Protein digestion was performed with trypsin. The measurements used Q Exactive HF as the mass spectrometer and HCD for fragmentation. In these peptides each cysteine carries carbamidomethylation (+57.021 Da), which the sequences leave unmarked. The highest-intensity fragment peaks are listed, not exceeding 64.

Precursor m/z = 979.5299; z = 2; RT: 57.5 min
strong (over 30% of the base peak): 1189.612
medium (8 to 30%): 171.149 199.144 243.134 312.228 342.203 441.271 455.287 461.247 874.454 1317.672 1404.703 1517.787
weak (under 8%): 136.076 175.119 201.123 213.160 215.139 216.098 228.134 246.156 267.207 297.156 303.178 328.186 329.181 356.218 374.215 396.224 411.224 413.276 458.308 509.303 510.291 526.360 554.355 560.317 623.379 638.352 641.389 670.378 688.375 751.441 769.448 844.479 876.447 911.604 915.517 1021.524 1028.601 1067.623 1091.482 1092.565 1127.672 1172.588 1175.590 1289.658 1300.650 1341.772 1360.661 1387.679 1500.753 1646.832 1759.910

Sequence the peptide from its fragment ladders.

The neutral mass calculated from the precursor m/z 979.5299 and charge 2+ is 1957.045 Da.

Reading from the C-terminal end, the y series starts at water plus a proton (19.018):
y1 175.119: +156.101 = R
y2 246.156: +71.037 = A
y3 374.215: +128.059 = Q
y4 461.247: +87.032 = S
y5 560.317: +99.070 = V
y6 688.375: +128.058 = Q
y7 874.454: +186.079 = W
y8 1021.524: +147.070 = F
y9 1092.565: +71.041 = A
y10 1189.612: +97.047 = P
y11 1317.672: +128.060 = Q
y12 1404.703: +87.031 = S
y13 1517.787: +113.084 = L/I
y14 1646.832: +129.045 = E
y15 1759.910: +113.078 = L/I
How far from the last y ion to MH+? 198.14 = a gap consistent with V + V

From a start of one proton (1.007), the b ions read from the N-terminal end:
b2 199.144: +198.137 = a gap consistent with V + V
b3 312.228: +113.084 = L/I
b4 441.271: +129.043 = E
b5 554.355: +113.084 = L/I
b6 641.389: +87.034 = S
b7 769.448: +128.059 = Q

These steps get as far as [gap 198.137]LELSQPAFWQVSQAR, leaving the gaps open. L stands for leucine or isoleucine, which have the same mass.

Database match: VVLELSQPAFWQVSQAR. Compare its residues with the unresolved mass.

198.137 = VV (calculated 198.137)
Peptide mass: 1957.042 Da (calculated).

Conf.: secure
Marked peaks:
* 171.149 = a(2)
* 175.119 = y(1)
* 199.144 = b(2)
* 201.123 = LS internal
* 213.160 = VL internal
* 215.139 = LE-CO internal
* 216.098 = SQ internal
* 228.134 = QV internal
* 243.134 = LE internal
* 246.156 = y(2)
* 297.156 = QPA internal
* 312.228 = b(3)
* 329.181 = LSQ internal
* 342.203 = VLE internal
* 356.218 = LEL internal
* 374.215 = y(3)
* 413.276 = a(4)
* 441.271 = b(4)
* 455.287 = VLEL internal
* 461.247 = y(4)
* 526.360 = a(5)
* 554.355 = b(5)
* 560.317 = y(5)
* 623.379 = b(6)-H2O
* 641.389 = b(6)
* 688.375 = y(6)
* 751.441 = b(7)-H2O
* 769.448 = b(7)
* 874.454 = y(7)
* 1021.524 = y(8)
* 1092.565 = y(9)
* 1172.588 = y(10)-NH3
* 1189.612 = y(10)
* 1300.650 = y(11)-NH3
* 1317.672 = y(11)
* 1387.679 = y(12)-NH3
* 1404.703 = y(12)
* 1500.753 = y(13)-NH3
* 1517.787 = y(13)
* 1646.832 = y(14)
* 1759.910 = y(15)